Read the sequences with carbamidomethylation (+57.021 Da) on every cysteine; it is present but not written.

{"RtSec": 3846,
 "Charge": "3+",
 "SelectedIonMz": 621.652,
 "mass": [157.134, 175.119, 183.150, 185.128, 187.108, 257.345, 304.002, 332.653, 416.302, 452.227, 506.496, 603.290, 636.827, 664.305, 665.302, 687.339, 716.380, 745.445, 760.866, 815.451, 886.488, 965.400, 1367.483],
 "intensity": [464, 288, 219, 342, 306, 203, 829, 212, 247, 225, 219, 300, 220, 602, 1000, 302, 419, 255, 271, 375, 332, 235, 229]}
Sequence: LASAFTEEQAVLYHQR
ID confidence: confident
PTMs: none; Molecular formula: C83H127N23O26; Theoretical neutral mass: 1861.9323 Da; Matched intensity: 41%; Backbone bonds with an ion: 9 of 15; Precursor neutral mass: 1861.934 Da
Peak assignments: y1 at 175.119; y4 at 603.290; y5 at 716.380; y6 at 815.451; y7 at 886.488; y10++ at 636.827; y11++ at 687.339; y12++ at 760.866; b2 at 185.128; a2 at 157.134

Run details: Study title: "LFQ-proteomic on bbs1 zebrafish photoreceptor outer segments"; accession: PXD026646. Sample organism: Danio rerio. Recorded for this sample: material: photoreceptor outer segments (retina); genotype: bbs1 knockout; time: adult, 5 months; extract: sucrose gradient enriched outer segments. The digesting enzyme was trypsin. Acquisition details: instrument Q Exactive HF, fragmentation HCD.